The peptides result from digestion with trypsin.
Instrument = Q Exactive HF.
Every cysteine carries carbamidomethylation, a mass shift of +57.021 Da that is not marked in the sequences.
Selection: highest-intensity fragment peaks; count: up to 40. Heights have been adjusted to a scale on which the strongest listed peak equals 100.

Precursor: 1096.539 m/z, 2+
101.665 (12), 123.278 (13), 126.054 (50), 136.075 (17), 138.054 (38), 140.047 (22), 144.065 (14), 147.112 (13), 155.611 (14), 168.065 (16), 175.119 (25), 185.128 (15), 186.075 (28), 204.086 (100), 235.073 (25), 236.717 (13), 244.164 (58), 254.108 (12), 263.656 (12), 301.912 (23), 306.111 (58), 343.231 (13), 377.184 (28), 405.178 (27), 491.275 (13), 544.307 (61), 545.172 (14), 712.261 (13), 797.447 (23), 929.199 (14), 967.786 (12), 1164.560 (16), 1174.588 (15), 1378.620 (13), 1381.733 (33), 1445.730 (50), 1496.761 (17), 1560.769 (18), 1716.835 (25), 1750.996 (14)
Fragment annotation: 136.075 (Imm-Y), 147.112 (y1), 235.073 (b2), 306.111 (b3), 377.184 (a4), 405.178 (b4), 544.307 (y5), 797.447 (y8), 1164.560 (y11), 1381.733 (y14-CH4SO), 1445.730 (y14), 1496.761 (y15-CH4SO), 1560.769 (y15), 1716.835 (y17)
Leading candidate: SM[Oxidation]AVAGVDPAIM[Oxidation]GYGPVPATQK
Match probability: 0.90
Modified residues: oxidation on M2 and oxidation on M12
Formula: C95H154N24O31S2
Calculated monoisotopic mass: 2191.0653 Da
Intensity explained: 41%
Measured neutral mass: 2191.063 Da
Order not shown by the fragments: S1-M2, G6-V7, P9-I11, M12-Y14, G15-V17, P18-Q21